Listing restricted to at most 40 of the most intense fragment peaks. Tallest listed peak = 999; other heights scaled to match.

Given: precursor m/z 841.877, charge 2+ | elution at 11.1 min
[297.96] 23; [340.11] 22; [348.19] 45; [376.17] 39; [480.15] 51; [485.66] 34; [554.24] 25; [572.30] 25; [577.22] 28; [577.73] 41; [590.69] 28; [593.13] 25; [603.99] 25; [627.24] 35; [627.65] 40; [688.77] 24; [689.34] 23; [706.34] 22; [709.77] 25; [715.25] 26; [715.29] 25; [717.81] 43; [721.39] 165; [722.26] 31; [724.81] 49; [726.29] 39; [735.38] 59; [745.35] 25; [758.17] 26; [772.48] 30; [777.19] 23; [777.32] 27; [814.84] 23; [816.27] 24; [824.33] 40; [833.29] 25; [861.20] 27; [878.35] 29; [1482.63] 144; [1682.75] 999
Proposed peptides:
1. TVNKEDEDFQESNK	uncertain
Explained peaks: y3 348.19, b5 572.30, y12 1482.63, prec 1682.75

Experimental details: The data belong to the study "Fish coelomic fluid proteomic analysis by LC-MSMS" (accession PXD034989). Digestion: trypsin. Instrument of acquisition: timsTOF Pro.